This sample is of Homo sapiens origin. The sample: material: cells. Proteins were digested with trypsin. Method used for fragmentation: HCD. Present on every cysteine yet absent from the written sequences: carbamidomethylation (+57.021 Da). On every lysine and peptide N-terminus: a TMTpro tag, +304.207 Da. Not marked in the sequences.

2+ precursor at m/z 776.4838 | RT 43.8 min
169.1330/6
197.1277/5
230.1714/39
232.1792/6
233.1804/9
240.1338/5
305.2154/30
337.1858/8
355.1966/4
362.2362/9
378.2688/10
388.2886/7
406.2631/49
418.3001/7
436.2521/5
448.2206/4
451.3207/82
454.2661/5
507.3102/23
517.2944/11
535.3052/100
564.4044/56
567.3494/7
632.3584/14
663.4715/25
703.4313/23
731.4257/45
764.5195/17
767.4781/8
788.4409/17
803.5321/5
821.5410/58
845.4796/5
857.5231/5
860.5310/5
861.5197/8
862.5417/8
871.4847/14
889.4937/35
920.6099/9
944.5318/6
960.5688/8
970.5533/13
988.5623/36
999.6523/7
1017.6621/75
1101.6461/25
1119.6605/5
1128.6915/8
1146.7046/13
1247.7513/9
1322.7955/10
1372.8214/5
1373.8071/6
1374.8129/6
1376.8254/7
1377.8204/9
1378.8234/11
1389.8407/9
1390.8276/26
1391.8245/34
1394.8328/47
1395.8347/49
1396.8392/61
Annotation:
451.3207 → y(1)
564.4044 → y(2)
663.4715 → y(3)
764.5195 → y(4)
821.5410 → y(5)
920.6099 → y(6)
1017.6621 → y(7)
1146.7046 → y(8)
406.2631 → b(1)
535.3052 → b(2)
632.3584 → b(3)
731.4257 → b(4)
788.4409 → b(5)
889.4937 → b(6)
988.5623 → b(7)
1101.6461 → b(8)
803.5321 → y(5)-H2O
999.6523 → y(7)-H2O
1128.6915 → y(8)-H2O
517.2944 → b(2)-H2O
871.4847 → b(6)-H2O
970.5533 → b(7)-H2O
378.2688 → a(1)
507.3102 → a(2)
703.4313 → a(4)
960.5688 → a(7)
767.4781 → parent-H2O^2
169.1330 → PV-CO internal
197.1277 → PV internal
355.1966 → PVGT internal
454.2661 → PVGTV internal
567.3494 → PVGTVL internal
305.2154 → cleaved tag
Rank 1: TEPVGTVLK
Posterior probability: 99%
Monoisotopic mass: 1550.9529 Da | Precursor mass error: +0.1 ppm | Intensity explained: 66% | Neutral mass: 1550.953 Da | Order not fixed by the main ion series: none